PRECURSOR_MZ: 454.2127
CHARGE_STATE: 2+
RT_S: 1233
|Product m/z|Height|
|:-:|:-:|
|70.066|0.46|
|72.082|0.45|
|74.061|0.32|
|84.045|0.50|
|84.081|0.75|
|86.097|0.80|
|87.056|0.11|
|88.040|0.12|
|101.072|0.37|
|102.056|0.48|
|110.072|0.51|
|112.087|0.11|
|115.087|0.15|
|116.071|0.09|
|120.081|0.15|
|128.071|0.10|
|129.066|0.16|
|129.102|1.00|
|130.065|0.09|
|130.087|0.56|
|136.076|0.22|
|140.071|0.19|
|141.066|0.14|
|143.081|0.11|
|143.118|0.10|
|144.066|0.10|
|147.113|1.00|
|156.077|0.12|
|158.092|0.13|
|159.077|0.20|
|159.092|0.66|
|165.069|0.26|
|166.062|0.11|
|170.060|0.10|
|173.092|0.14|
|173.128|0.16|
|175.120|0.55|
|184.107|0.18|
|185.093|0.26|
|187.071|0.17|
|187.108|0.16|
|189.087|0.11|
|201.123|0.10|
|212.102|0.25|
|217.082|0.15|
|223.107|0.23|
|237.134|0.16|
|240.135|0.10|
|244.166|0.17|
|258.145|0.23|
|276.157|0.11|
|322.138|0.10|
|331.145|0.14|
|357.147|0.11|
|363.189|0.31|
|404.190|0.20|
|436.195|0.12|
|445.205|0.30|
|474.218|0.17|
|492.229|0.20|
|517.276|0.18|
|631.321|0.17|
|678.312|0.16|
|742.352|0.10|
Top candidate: QTWESEK
Probability correct: 98%
Modified residues: none
Intensity explained: 46%
Cleavages seen: 5 of 6
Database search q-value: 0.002
Protein's organism: Caenorhabditis elegans
Observed mass: 906.411 Da
Order not shown by the fragments: Q1-T2
Assignments: immonium T (74.061); immonium E-H2O (84.045); immonium K-NH3 (84.081); a1 (101.072); immonium E (102.056); y1-H2O (129.102); y1-NH3 (130.087); y1 (147.113); immonium W (159.092); b2-H2O (212.102); y2-H2O (258.145); y2 (276.157); y5-NH3^2 (331.145); y3 (363.189); prec-H2O^2 (445.205); y4-H2O (474.218); y4 (492.229); y5 (678.312)

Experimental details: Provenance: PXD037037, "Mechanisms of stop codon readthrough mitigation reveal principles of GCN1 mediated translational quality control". The study covers Caenorhabditis elegans and Homo sapiens. Proteins were proteolysed with trypsin. The instrument was Q Exactive HF, and the fragmentation method was HCD.